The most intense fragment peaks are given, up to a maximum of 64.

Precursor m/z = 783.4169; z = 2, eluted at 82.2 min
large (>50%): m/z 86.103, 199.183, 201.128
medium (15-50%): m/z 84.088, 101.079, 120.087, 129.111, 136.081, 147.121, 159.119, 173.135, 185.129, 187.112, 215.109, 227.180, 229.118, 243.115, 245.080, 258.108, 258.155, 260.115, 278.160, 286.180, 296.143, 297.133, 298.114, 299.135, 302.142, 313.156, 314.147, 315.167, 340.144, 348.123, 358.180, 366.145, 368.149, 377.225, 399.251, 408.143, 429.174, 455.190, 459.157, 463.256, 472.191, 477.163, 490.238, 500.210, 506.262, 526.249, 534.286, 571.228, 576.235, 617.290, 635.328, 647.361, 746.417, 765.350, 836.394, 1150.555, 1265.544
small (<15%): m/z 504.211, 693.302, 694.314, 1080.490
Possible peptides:
  LIEDYSVVLASTQK | strong
PTMs: none
Formula: C70H116N16O24
Cleavages seen: 5 of 13
Precursor neutral mass: 1564.819 Da
Explained peaks:
* 199.183 = a2
* 463.256 = y4
* 534.286 = y5
* 647.361 = y6
* 258.155 = y2-NH3
* 746.417 = y7
* 227.180 = b2
Probable co-eluting peptide: LSVDANQAMQEVMK, 2+, precursor 782.37. Ions: y3 377.225, y4 506.262, y6 765.350, y7 836.394

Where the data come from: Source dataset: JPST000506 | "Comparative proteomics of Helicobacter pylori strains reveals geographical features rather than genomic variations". Conditions of this sample: organism: Helicobacter pylori. The peptides result from digestion with trypsin.